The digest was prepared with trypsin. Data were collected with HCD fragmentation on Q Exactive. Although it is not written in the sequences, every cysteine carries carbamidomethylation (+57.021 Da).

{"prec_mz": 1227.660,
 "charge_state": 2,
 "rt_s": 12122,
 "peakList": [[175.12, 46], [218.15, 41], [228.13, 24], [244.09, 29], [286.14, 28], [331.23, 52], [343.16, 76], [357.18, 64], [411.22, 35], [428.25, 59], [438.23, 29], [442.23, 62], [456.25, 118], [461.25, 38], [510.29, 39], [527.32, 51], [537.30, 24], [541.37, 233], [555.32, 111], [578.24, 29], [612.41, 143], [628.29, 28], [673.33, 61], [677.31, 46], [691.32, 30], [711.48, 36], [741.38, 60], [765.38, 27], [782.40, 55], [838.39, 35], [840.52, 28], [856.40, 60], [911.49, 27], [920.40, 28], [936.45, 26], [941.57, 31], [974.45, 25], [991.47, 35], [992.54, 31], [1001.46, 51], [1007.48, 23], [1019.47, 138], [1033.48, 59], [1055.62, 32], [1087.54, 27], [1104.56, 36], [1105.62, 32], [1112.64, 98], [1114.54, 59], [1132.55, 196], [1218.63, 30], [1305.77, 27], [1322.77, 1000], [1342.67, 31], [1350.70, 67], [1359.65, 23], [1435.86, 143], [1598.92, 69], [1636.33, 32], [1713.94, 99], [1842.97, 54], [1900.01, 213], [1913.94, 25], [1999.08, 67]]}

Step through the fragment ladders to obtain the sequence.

The precursor sits at m/z 1227.660 with charge 2+, so the neutral mass is 2453.305 Da.

We read the y series from the C-terminus, starting from water plus a proton (19.018):
y2 218.15: +199.13 = a gap that may be A + K (this step gives no order)
y3 331.23: +113.08 = L/I
y5 541.37: +210.14 = a gap that may be L/I + P (this step gives no order)
y6 612.41: +71.04 = A
y7 711.48: +99.07 = V
y8 840.52: +129.04 = E
y9 941.57: +101.05 = T
y10 1055.62: +114.05 = N
y11 1112.64: +57.02 = G
y13 1322.77: +210.13 = a gap that may be L/I + P (this step gives no order)
y14 1435.86: +113.09 = L/I
y15 1598.92: +163.06 = Y
y16 1713.94: +115.02 = D
y17 1842.97: +129.03 = E
What is left from the last y ion to MH+: 611.34 = an unassigned stretch

b ions in order from the N-terminus, measured from a proton (1.007):
b ion 228.13: +227.12 = a gap that may be A + R, or L/I + N, or Q + V (this step gives no order)
b ion 357.18: +129.05 = E
b ion 456.25: +99.07 = V
b ion 555.32: +99.07 = V
b ion 741.38: +186.06 = a gap that may be W, or A + D, or E + G (this step gives no order)
b ion 856.40: +115.02 = D
b ion 1019.47: +163.07 = Y
b ion 1132.55: +113.08 = L/I
b ion 1342.67: +210.12 = a gap that may be L/I + P (this step gives no order)
b ion 1913.94: +571.27 = an unassigned stretch

Joining the ladders at b 555.32 and y 1842.97: 57.03 = G

From these steps alone: (227.12 Da)EVVGEDYL(210.12 Da)GNTEVA(210.14 Da)L(199.13 Da). L = Leu or Ile.

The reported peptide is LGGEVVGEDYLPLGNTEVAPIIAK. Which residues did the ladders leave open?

227.12: LGG, 227.127 by calculation
210.12: PL, 210.137 by calculation
210.14: PI, 210.137 by calculation
199.13: AK, 199.132 by calculation
Whole peptide: calculated 2453.305 Da, measured 2453.305.

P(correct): 99%
Explained peaks: 218.15 y2 | 331.23 y3 | 541.37 y5 | 612.41 y6 | 711.48 y7 | 840.52 y8 | 941.57 y9 | 1055.62 y10 | 1112.64 y11 | 1322.77 y13 | 1435.86 y14 | 1598.92 y15 | 1713.94 y16 | 1842.97 y17 | 1900.01 y18 | 1999.08 y19 | 228.13 b3 | 357.18 b4 | 456.25 b5 | 555.32 b6 | 741.38 b8 | 856.40 b9 | 1019.47 b10 | 1132.55 b11 | 1342.67 b13 | 1913.94 b19 | 438.23 b5-H2O | 537.30 b6-H2O | 838.39 b9-H2O | 1001.46 b10-H2O | 1114.54 b11-H2O | 428.25 a5 | 527.32 a6 | 991.47 a10 | 1104.56 a11 | 244.09 internal-GGE | 286.14 internal-GEV | 343.16 internal-GGEV